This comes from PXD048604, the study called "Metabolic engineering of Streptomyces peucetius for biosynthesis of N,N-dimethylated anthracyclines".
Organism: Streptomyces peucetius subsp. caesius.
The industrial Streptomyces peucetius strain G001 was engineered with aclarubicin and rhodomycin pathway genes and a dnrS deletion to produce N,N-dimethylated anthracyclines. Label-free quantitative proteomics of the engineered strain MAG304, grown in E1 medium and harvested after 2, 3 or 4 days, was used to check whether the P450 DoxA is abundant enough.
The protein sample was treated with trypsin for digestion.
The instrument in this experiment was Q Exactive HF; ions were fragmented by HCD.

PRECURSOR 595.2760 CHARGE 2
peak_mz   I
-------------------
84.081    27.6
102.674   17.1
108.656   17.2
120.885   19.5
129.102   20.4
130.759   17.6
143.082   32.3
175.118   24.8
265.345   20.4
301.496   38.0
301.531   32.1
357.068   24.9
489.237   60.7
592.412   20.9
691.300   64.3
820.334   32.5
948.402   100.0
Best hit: AAVGAESDGAADR
Certainty: 99%
Mods: none | Mass error: +0.3 ppm | Bond coverage: 6 of 12 | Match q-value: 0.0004 | Stretches of unproven order: G4-A5, S7-D8, G9-D12
Annotated peaks: y1 175.118, y5 489.237, y7 691.300, y8 820.334, y10 948.402, b2 143.082